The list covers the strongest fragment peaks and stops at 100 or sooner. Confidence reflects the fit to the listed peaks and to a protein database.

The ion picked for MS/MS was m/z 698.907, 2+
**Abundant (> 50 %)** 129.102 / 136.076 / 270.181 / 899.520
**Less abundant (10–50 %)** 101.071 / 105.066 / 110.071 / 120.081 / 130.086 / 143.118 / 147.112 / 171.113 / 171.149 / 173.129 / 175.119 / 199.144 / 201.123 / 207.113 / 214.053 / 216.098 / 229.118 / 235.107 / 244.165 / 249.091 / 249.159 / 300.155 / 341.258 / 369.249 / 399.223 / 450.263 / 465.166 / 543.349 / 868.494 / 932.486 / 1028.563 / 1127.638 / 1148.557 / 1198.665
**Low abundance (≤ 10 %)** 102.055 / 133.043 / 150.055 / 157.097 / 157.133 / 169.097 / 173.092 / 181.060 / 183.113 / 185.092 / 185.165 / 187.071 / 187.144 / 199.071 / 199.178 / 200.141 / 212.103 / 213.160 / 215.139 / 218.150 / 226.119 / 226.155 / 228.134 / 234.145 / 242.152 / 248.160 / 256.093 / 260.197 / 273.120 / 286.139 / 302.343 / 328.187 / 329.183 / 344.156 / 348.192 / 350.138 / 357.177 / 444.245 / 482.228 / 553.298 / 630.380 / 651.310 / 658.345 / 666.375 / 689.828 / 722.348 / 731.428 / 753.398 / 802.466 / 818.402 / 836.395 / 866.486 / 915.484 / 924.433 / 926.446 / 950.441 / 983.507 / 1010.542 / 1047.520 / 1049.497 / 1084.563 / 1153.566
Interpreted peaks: no assignments
Call: not identified
Measured neutral mass: 1395.799 Da

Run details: Digestion: trypsin.